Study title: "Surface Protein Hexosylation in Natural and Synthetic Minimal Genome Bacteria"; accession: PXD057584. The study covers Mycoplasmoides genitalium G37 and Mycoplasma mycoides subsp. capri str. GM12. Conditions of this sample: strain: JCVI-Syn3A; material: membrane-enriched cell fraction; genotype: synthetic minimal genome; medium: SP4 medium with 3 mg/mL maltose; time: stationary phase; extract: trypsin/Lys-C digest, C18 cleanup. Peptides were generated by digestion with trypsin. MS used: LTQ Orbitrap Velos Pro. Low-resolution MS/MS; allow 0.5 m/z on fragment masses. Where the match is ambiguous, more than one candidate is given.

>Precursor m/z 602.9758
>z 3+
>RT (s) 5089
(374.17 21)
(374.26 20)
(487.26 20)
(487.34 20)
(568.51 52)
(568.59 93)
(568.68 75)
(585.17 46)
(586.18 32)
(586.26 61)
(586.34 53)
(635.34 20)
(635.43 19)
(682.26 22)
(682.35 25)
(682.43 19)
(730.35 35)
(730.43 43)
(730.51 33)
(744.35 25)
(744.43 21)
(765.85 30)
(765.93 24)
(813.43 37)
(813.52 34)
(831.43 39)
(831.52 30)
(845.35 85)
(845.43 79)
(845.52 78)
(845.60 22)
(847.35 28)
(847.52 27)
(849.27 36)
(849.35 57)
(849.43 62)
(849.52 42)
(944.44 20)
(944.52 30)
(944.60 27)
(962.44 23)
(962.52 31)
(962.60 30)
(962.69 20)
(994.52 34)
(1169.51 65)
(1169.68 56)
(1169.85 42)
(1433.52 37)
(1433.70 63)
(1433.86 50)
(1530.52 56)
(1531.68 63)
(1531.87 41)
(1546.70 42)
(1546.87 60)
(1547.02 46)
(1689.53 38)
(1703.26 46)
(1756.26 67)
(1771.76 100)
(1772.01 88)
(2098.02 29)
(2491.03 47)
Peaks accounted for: y3 at 374.17 | y4 at 487.26 | y6 at 730.43 | y13++ at 765.85 | y7 at 845.35 | b7 at 849.43 | b8-H2O at 944.52 | b8 at 962.52 | b12 at 1433.70 | b13 at 1546.87
Proposed peptides:
#1 YLTINDEIDQDLINK, 0.99
Calculated mass: 1805.9047 Da; Error: +0.5 ppm; Explained intensity: 16%; Order taken from the database: Y1-L2, T3-E7, Q10-D11, N14-K15